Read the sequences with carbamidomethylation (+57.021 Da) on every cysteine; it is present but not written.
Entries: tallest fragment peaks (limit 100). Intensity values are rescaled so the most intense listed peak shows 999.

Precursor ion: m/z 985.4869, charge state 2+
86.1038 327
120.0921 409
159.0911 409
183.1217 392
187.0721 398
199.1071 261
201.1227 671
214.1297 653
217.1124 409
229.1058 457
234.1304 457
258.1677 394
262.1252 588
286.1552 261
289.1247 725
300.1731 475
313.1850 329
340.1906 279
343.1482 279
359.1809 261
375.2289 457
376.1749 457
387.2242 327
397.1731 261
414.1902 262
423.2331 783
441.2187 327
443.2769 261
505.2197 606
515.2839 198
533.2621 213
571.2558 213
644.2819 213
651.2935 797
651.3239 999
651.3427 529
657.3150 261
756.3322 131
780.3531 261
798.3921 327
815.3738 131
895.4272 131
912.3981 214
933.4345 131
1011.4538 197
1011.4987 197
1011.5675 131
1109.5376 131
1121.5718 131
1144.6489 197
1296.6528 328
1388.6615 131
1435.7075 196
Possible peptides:
* DALNFLWVVNFPMFEK: almost certain, 99%
Mods: none
Theoretical neutral mass: 1968.9808 Da
Precursor error: -10.9 ppm
Backbone bonds with an ion: 7 of 15
Protein: Aspartate--tRNA(Asp/Asn) ligase (aspS, P56459)
Location: 420-435
Protein's organism: Helicobacter pylori
Order not fixed by the main ion series: D1-A2, L3-N4, F5-L6, W7-V8, V9-N10, P12-M13, F14-K16
Annotated peaks: W immonium (159.0911), b2 (187.0721), int. VVN (313.1850), int. FPM (376.1749), b4-NH3 (397.1731), b4 (414.1902), y3 (423.2331), int. PMFE (505.2197), y5 (651.3239), b6-NH3 (657.3150), y6 (798.3921), y7-NH3 (895.4272), y8 (1011.4987), y10 (1296.6528)

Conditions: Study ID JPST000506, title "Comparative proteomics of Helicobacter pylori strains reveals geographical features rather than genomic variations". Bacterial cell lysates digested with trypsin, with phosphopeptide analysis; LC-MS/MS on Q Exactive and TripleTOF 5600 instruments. The protein sample was treated with trypsin for digestion.